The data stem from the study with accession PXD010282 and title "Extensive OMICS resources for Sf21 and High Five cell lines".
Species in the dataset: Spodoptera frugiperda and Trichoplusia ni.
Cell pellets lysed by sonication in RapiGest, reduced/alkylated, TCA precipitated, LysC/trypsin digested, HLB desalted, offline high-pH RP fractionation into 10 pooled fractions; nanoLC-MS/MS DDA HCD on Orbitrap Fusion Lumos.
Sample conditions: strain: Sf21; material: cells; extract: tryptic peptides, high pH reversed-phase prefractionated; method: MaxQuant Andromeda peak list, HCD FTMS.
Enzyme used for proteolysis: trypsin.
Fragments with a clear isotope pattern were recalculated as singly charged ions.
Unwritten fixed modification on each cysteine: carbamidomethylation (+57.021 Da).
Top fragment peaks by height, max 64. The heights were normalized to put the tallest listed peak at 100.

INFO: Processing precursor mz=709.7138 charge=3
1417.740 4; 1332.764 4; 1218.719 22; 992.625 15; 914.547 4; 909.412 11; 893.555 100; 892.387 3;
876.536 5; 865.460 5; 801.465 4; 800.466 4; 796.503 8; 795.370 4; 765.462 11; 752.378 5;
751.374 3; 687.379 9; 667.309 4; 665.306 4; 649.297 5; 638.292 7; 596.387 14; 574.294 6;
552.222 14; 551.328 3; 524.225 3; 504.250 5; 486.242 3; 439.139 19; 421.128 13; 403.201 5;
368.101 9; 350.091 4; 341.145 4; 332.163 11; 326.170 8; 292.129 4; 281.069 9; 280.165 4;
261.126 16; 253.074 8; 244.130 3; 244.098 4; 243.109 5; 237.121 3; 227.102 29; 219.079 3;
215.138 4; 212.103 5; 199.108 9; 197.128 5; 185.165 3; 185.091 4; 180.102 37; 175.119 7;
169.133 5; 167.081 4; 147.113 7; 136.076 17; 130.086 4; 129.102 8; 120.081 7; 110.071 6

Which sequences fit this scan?
LM[+15.9949]AATYQNPEVPSLPRPVK
Match confidence: high

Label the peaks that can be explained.
y1: 147.113
y5: 596.387
y7: 796.503
y8: 893.555
y9: 992.625
y11: 1218.719
y12: 1332.764
b2: 261.126
b3: 332.163
b4: 403.201
b5: 504.250
b6: 667.309
b7: 795.370
b8: 909.412
y1-18: 129.102
y1-17: 130.086
y8-17: 876.536
b2-64: 197.128
b5-18: 486.242
b6-18: 649.297
b8-17: 892.387
internal PS-18: 167.081
internal PS: 185.091
internal PE-28: 199.108
internal NP: 212.103
internal M[+15.9949]A: 219.079
internal PE: 227.102
internal QN: 243.109
internal AAT: 244.130
internal YQ: 292.129
internal PEV: 326.170
internal NPE: 341.145
internal PSLPR: 551.328
imm. Y: 136.076

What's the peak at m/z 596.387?
The identity of the m/z 596.387 peak is y5: the last 5 residues (PRPVK), charge 1+.

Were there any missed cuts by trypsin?
There are none.

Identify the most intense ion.
m/z 893.555: y8, the last 8 residues (PSLPRPVK), charge 1+.